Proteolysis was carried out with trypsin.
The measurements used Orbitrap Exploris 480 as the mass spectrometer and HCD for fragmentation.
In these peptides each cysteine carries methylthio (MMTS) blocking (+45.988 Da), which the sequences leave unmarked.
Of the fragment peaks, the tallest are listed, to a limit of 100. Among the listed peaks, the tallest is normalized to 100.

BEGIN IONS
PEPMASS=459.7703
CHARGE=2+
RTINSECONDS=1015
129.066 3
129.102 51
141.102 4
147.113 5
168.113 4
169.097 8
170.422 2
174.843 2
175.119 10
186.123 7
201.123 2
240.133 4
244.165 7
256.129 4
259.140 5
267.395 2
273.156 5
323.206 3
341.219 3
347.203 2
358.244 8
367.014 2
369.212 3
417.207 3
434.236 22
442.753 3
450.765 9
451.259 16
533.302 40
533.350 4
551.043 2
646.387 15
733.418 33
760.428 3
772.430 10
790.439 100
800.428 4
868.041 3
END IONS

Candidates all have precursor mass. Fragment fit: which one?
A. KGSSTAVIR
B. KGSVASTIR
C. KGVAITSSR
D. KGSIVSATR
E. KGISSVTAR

D fits best. b and y ion matches: 6 for A, 6 for B, 4 for C, 9 for D and 6 for E.

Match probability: 0.99
Peaks accounted for:
175.119 → y1
347.203 → y3
434.236 → y4
533.302 → y5
646.387 → y6
733.418 → y7
790.439 → y8
186.123 → b2
273.156 → b3
259.140 → y2-NH3
417.207 → y4-NH3
772.430 → y8-H2O
168.113 → b2-H2O
169.097 → b2-NH3
256.129 → b3-NH3
369.212 → b4-NH3
450.765 → prec-H2O++
451.259 → prec-NH3++
201.123 → int(SI)